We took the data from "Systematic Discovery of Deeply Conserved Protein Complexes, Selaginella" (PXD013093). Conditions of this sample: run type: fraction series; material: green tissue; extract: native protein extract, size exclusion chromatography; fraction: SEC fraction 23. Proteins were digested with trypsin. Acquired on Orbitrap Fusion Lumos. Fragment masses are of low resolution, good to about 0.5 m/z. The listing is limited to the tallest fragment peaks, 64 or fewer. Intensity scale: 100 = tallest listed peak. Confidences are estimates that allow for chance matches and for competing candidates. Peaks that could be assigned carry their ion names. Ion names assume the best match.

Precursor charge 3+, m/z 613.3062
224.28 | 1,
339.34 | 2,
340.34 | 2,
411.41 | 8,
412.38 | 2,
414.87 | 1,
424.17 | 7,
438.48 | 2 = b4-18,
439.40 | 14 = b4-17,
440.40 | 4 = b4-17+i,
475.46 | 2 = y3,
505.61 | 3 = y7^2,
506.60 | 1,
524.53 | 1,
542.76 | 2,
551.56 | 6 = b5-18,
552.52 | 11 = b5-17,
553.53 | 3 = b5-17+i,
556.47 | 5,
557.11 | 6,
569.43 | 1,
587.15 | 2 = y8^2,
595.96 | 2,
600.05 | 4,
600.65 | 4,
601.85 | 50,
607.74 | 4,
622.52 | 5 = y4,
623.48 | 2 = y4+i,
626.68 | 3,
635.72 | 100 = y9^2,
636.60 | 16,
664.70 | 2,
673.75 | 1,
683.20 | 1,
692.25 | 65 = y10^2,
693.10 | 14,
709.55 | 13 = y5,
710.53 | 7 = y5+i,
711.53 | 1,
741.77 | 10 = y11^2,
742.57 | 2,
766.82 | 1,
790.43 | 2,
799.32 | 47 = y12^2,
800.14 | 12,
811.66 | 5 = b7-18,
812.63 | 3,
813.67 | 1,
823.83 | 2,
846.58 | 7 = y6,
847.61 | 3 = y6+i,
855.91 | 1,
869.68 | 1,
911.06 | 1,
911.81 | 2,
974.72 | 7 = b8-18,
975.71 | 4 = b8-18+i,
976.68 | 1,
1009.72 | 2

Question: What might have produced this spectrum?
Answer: {"QLDVLPYYHSFWNR": 0.99}

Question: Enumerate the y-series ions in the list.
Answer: y3, y4, y5, y6, y7, y8, y9, y10, y11 and y12.

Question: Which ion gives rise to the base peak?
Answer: Identity of m/z 635.72: y9^2 - the last 9 residues (PYYHSFWNR), charge 2+.

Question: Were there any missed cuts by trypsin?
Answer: No missed sites.